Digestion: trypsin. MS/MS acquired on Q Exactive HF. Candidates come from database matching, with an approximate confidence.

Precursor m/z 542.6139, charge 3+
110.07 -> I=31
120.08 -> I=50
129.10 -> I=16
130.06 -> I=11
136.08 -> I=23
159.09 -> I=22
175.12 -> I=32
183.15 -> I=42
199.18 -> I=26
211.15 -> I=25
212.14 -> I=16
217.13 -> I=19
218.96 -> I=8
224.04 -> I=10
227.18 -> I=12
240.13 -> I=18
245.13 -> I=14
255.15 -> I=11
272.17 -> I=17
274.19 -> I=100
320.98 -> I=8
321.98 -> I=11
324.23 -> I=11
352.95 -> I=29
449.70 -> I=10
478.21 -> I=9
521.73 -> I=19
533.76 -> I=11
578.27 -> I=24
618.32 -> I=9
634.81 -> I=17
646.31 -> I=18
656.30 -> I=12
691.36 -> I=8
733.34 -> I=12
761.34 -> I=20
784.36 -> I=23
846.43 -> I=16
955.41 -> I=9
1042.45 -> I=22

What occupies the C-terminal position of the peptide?
That is arginine (R).

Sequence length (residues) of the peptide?
15 residues.

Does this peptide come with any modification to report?
Modifications to report: none.

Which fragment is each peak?
175.12 [y1 +R] | 274.19 [y2 +V] | 646.31 [y6] | 761.34 [y7 +D] | 449.70 [y8++ +H] | 955.41 [y9 +G] | 478.21 [y9++] | 1042.45 [y10 +S] | 521.73 [y10++] | 578.27 [y11++ +I] | 634.81 [y12++ +I] | 691.36 [y13++ +L] | 245.13 [b2 +FP] | 217.13 [a2] | 183.15 [internal PL-CO] | 199.18 [internal LI-CO] | 211.15 [internal PL] | 227.18 [internal LI] | 324.23 [internal PLI] | 110.07 [imm H] | 120.08 [imm F]

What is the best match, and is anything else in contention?
1. FPLIISGHDAEGDVR (prob. 99%)

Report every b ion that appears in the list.
b2.